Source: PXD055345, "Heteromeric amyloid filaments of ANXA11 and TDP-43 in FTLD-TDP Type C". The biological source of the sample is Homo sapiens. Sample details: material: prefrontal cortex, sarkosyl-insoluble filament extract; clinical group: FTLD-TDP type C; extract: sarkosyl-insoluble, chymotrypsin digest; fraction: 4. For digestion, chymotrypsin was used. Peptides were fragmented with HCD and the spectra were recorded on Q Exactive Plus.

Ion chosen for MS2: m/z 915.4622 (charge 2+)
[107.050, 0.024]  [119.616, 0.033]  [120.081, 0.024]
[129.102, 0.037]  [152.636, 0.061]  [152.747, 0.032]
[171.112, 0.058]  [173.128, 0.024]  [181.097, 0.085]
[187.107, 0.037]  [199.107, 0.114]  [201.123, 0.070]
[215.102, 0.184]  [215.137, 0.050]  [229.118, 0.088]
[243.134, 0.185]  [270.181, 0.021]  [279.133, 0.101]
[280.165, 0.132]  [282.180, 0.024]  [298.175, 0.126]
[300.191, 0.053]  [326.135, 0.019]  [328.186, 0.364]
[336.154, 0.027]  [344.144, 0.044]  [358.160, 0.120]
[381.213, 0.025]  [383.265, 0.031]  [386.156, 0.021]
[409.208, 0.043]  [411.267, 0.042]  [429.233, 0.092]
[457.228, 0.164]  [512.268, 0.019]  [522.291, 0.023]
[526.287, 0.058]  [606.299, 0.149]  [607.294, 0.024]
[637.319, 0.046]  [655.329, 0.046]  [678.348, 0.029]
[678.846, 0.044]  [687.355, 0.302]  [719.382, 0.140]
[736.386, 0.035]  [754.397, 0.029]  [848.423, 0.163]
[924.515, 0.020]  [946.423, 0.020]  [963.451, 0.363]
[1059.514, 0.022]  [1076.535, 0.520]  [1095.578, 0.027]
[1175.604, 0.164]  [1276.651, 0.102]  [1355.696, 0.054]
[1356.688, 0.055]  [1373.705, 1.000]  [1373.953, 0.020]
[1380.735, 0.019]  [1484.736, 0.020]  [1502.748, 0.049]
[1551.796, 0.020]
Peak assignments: [(279.133, "y2"), (336.154, "y3"), (606.299, "y5"), (719.382, "y6"), (848.423, "y7"), (963.451, "y8"), (1076.535, "y9"), (1175.604, "y10"), (1276.651, "y11"), (1373.705, "y12"), (687.355, "y12++"), (1502.748, "y13"), (215.102, "b2"), (328.186, "b3"), (457.228, "b4"), (655.329, "b6"), (754.397, "b7"), (1380.735, "b12"), (1551.796, "b14"), (946.423, "y8-NH3"), (1059.514, "y9-NH3"), (1355.696, "y12-H2O"), (1356.688, "y12-NH3"), (678.348, "y12-H2O++"), (678.846, "y12-NH3++"), (1484.736, "y13-H2O"), (637.319, "b6-H2O"), (736.386, "b7-H2O"), (187.107, "a2"), (300.191, "a3"), (429.233, "a4"), (171.112, "internal PT-CO"), (173.128, "internal TV-CO"), (181.097, "internal PT-H2O"), (199.107, "internal PT"), (201.123, "internal TV"), (215.137, "internal LE-CO"), (229.118, "internal DL"), (243.134, "internal LE"), (280.165, "internal PTV-H2O"), (298.175, "internal PTV"), (358.160, "internal DLE"), (526.287, "internal PTVID")]
Shortlist:
1) VDLEPTVIDEIRNGPY | firm
Theoretical neutral mass: 1828.9207 Da
Explained intensity: 90%
Bond coverage: 13 of 15
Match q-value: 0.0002
Taxon: Homo sapiens
Residues whose order the peaks leave open: V1-D2, P15-Y16